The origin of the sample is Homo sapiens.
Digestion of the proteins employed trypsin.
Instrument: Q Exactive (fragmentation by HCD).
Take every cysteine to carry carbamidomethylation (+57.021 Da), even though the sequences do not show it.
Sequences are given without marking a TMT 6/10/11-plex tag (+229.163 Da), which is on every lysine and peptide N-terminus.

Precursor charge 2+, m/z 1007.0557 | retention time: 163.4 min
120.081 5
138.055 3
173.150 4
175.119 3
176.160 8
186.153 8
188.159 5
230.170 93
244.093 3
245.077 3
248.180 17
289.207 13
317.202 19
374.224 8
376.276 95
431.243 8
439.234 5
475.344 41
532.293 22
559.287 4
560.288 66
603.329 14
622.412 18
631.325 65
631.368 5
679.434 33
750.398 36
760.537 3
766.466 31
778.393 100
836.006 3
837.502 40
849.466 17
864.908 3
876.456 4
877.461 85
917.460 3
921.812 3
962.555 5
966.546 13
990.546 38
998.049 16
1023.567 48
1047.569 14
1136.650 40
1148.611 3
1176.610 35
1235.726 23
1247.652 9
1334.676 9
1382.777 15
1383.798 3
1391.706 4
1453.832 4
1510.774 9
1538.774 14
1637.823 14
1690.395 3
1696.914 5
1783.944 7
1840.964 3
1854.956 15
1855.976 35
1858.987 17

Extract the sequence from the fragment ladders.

The precursor at m/z 1007.0557, charge 2+, has a neutral mass of 2012.097 Da.

y ions: C-terminus first, starting mass water plus a proton (19.018):
y1 376.276: +357.258 = K(+229.16)
y2 475.344: +99.068 = V
y3 622.412: +147.068 = F
y4 679.434: +57.022 = G
y5 766.466: +87.032 = S
y6 837.502: +71.036 = A
y7 966.546: +129.044 = E
y8 1023.567: +57.021 = G
y9 1136.650: +113.083 = L/I
y10 1235.726: +99.076 = V
y11 1382.777: +147.051 = F
y12 1453.832: +71.055 = A
y 1696.914: +243.082 = a gap (could be D + Q, or E + N, or G + W, in either order)
Gap from the last y ion to MH+: 316.19 = S with the terminal +229.16

The b ladder begins at 1.007 (a proton) and is read from the N-terminus:
b1 317.202: +316.195 = S with the terminal +229.16
b2 374.224: +57.022 = G
b3 431.243: +57.019 = G
b4 560.288: +129.045 = E
b5 631.325: +71.037 = A
b6 778.393: +147.068 = F
b7 877.461: +99.068 = V
b8 990.546: +113.085 = L/I
b9 1047.569: +57.023 = G
b10 1176.610: +129.041 = E
b11 1247.652: +71.042 = A
b12 1334.676: +87.024 = S
b13 1391.706: +57.030 = G
b14 1538.774: +147.068 = F
The whole peptide (MH+ - H2O) lies 456.32 above the last b ion, matching a gap (could be K(+229.16) + V, in either order)

The spectrum is assigned to SGGEAFVLGEASGFVK, calculated mass 2012.098 Da. The mass differences alone cannot distinguish L from I.

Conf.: firm
Interpreted peaks: 778.393 is b6, 376.276 is y1, 230.170 is tag ion, 877.461 is b7, 560.288 is b4, 631.325 is b5, 1023.567 is y8, 475.344 is y2, 837.502 is y6, 1136.650 is y9, 990.546 is b8, 750.398 is a6, 1176.610 is b10, 679.434 is y4, 766.466 is y5, 1235.726 is y10, 532.293 is a4, 317.202 is b1, 622.412 is y3, 849.466 is a7, 998.049 is prec-18^2+, 1382.777 is y11, 1047.569 is b9, 603.329 is a5, 1538.774 is b14, 289.207 is a1, 966.546 is y7, 1510.774 is a14, 1247.652 is b11, 1334.676 is b12, 374.224 is b2, 431.243 is b3, 120.081 is imm F, 1696.914 is y15, 962.555 is a8, 1391.706 is b13, 1453.832 is y12, 244.093 is int. GGE, 1148.611 is a10